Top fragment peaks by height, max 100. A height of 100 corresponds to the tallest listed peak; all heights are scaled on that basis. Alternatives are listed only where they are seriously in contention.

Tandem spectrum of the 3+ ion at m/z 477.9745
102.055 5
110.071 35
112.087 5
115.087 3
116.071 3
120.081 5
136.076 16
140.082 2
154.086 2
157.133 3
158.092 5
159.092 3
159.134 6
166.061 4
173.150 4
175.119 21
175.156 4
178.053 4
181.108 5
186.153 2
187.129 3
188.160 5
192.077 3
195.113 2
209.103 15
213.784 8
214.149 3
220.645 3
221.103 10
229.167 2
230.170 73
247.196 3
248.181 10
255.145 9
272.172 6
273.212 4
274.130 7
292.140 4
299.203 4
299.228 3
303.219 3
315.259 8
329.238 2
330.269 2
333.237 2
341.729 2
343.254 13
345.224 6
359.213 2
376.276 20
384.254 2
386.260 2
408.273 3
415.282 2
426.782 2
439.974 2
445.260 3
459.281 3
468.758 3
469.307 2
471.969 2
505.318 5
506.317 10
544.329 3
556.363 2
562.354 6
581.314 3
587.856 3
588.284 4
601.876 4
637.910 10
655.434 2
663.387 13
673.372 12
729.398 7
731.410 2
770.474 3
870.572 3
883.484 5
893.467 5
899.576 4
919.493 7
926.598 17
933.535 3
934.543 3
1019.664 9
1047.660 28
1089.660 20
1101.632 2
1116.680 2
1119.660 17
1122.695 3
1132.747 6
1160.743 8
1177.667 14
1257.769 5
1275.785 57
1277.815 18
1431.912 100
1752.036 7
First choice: [TMT6plex]-IYPSK[TMT6plex]IPR
P(correct): 0.99
Modifications: a TMT 6/10/11-plex tag on the N-terminus and a TMT 6/10/11-plex tag on K5
Chemical formula: C62[13C]8H116N14[15N]2O15
Calculated mass: 1430.9015 Da
Matched intensity: 43%
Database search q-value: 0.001
Species: Homo sapiens
Neutral mass: 1430.902 Da
Order not shown by the fragments: P3-K5
Labelled peaks: 175.119: y1; 272.172: y2; 926.598: y6; 1089.660: y7; 343.254: b1; 506.317: b2; 1047.660: b5; 1160.743: b6; 158.092: y1-NH3; 255.145: y2-NH3; 315.259: a1; 1019.664: a5; 1132.747: a6; 471.969: p-H2O+++; 1431.912: p; 112.087: R-NH3 immonium; 136.076: Y immonium; 230.170: whole tag

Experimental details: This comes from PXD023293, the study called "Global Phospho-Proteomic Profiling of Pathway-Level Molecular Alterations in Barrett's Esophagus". Organism of origin: Homo sapiens. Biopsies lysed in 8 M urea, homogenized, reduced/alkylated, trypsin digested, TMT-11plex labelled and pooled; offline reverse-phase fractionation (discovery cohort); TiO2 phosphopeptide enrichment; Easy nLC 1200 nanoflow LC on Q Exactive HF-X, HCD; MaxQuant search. The sample: material: esophageal biopsy; multiplexed: Barrett's esophagus, paired adjacent normal and non-Barrett's control biopsies. The proteins had been digested by trypsin. What were the spectra measured on? Q Exactive HF-X. Processing: isotope clusters collapsed and converted to charge 1; other peaks left as measured.